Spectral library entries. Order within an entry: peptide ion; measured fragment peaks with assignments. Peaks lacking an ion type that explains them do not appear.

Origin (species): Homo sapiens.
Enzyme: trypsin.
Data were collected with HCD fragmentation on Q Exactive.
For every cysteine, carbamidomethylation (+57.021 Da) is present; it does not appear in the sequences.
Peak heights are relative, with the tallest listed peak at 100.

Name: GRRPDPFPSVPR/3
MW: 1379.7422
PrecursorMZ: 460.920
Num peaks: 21
112.0871 6 immonium R-NH3
120.0809 14 immonium F
157.1081 2 y1-H2O
158.0920 5 y1-NH3
175.1186 24 y1
185.6189 7 b3^2+
197.1033 2 b2-NH3
255.1442 14 y2-NH3
266.1495 4 internal PSV-H2O
272.1709 25 y2
283.1451 4 b5-NH3^2+
284.1596 2 internal PSV
291.6581 100 b5^2+
340.1845 2 b6^2+
342.1816 3 internal PFP
353.2043 6 b3-NH3
369.1863 3 internal RPD
458.2714 4 y4
555.3268 14 y5
565.2842 9 b5-NH3
799.4474 28 y7
P(correct): 0.99